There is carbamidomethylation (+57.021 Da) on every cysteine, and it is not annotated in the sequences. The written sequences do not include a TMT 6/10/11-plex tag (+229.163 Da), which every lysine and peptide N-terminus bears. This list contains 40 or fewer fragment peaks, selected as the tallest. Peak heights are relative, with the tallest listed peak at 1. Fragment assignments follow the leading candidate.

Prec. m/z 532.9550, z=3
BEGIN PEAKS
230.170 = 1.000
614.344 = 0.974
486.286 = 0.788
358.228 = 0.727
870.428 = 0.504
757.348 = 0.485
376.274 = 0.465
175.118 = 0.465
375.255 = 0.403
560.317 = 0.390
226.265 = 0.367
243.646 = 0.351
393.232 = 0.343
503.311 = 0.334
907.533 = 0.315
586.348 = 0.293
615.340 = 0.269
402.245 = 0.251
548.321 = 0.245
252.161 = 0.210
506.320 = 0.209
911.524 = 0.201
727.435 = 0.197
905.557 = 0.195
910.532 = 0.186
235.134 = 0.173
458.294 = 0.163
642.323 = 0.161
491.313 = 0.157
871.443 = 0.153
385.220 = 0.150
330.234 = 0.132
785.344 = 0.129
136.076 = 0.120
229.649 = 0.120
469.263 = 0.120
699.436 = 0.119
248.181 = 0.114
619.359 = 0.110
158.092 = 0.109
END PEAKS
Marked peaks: 158.092 [y1-17], 175.118 [y1], 230.170 [cleaved tag], 330.234 [a1], 358.228 [b1], 385.220 [y3-17], 402.245 [y3], 458.294 [a2], 469.263 [b2-17], 486.286 [b2], 586.348 [a3], 614.344 [b3], 642.323 [y5-18], 699.436 [a4], 727.435 [b4], 757.348 [y6], 870.428 [y7]
Peptide call: QQQLLN(-17.03)EENLR (likely, 70%)
Measured neutral mass: 1595.843 Da

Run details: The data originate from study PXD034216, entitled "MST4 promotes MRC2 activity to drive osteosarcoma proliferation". Sample species: Homo sapiens. Conditions of this sample: strain: SaOS-2; material: osteosarcoma cells; tmt mix: MST4 overexpression and empty vector control, three replicates each. The proteins underwent trypsin digestion. Acquisition details: instrument Orbitrap Fusion, fragmentation HCD.